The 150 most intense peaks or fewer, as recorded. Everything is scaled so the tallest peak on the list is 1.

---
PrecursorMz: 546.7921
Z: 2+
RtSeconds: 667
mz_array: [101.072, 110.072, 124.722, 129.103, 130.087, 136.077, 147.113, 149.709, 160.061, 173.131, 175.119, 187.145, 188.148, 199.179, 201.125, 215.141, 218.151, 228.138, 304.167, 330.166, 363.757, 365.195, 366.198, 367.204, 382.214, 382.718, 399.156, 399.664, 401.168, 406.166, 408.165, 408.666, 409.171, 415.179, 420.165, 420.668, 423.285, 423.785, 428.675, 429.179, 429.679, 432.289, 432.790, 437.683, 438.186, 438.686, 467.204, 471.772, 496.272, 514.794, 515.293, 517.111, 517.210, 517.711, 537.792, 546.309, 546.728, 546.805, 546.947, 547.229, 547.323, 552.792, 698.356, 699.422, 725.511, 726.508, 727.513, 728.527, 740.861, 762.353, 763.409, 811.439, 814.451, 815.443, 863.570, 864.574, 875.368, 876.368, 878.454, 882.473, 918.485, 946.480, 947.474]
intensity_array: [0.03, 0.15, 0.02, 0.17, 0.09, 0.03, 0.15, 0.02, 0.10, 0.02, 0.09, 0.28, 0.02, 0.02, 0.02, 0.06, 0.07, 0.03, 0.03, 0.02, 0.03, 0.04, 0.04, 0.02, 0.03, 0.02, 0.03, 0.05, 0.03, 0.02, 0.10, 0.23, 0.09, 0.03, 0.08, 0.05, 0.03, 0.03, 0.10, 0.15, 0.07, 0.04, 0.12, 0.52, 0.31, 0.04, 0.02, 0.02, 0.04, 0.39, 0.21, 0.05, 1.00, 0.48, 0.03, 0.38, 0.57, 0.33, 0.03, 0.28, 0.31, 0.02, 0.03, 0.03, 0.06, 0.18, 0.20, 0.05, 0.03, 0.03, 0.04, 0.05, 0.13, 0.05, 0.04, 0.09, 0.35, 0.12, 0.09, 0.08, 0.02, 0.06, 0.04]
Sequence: TLDM(+15.99)RELAK
Match confidence: very high, 99%
Runners-up: none close
PTMs: oxidation on M4 | Cleavages seen: 6 of 8 | Measured neutral mass: 1091.570 Da
Labelled peaks: 147.113 -> y1; 218.151 -> y2; 763.409 -> y6; 382.214 -> y6++; 878.454 -> y7; 496.272 -> y8++; 215.141 -> b2; 330.166 -> b3; 762.353 -> b6; 946.480 -> b8; 129.103 -> y1-H2O; 130.087 -> y1-NH3; 201.125 -> y2-NH3; 699.422 -> y6-CH4SO; 814.451 -> y7-CH4SO; 698.356 -> b6-CH4SO; 811.439 -> b7-CH4SO; 882.473 -> b8-CH4SO; 187.145 -> a2; 918.485 -> a8; 514.794 -> p-CH4SO++; 537.792 -> p-H2O++; 188.148 -> a2 M+1; 382.718 -> y6++ M+1; 515.293 -> p-CH4SO++ M+1

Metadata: The sample was obtained from Desulfofundulus sp. TPOSR. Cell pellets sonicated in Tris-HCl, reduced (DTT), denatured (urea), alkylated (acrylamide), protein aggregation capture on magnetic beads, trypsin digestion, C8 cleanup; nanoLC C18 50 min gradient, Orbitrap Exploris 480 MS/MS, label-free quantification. Sample details: strain: TPOSR (DSM 110707); genome: GCF_011393055.1; material: cells; treatment: lactate (20 mM) as electron donor; time: mid-exponential phase. For digestion, trypsin was used. MS/MS on Orbitrap Exploris 480, fragmentation by HCD.